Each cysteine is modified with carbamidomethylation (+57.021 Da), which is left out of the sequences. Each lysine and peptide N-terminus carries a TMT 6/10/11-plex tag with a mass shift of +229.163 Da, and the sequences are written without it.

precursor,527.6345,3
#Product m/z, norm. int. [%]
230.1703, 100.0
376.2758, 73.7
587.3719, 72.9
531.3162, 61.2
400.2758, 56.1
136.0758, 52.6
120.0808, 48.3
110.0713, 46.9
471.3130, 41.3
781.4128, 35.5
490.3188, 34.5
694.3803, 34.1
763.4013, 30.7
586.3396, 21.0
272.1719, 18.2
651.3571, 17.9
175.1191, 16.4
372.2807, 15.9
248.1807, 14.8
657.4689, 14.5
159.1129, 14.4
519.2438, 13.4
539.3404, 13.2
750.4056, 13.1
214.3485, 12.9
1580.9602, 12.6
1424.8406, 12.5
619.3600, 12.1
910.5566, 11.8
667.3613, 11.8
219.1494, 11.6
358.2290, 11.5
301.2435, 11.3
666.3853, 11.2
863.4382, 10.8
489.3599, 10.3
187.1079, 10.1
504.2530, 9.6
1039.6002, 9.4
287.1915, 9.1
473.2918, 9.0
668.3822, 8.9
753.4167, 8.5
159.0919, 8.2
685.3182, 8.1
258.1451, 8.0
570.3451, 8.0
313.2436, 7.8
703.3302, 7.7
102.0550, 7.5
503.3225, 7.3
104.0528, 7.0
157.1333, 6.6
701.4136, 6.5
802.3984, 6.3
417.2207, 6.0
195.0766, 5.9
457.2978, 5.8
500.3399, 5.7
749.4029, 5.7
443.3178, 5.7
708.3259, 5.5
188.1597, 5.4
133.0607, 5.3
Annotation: 376.2758 is y1 +K, 490.3188 is y2 +N, 587.3719 is y3 +P, 701.4136 is y4 +N, 287.1915 is b1 +G, 400.2758 is b2 +L, 531.3162 is b3 +M, 694.3803 is b4 +Y, 781.4128 is b5 +S, 473.2918 is y2-NH3, 570.3451 is y3-NH3, 763.4013 is b5-H2O, 372.2807 is a2, 503.3225 is a3, 666.3853 is a4, 753.4167 is a5, 159.1129 is internal SV-CO, 187.1079 is internal SV, 104.0528 is Imm-M, 136.0758 is Imm-Y, 230.1703 is tag ion
Matches:
1) GLMYSVNPNK [99%]
Error: +1.2 ppm
Matched intensity: 55%
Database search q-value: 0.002
Observed mass: 1579.882 Da
Order not shown by the fragments: none

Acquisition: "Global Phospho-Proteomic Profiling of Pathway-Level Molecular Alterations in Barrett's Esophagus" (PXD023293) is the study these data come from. Sample species: Homo sapiens. Sample conditions: material: esophageal biopsy; multiplexed: Barrett's esophagus, paired adjacent normal and non-Barrett's control biopsies. Proteins were digested with trypsin. Data acquired on Q Exactive HF-X. Note that fragments of known charge are reported as if singly charged.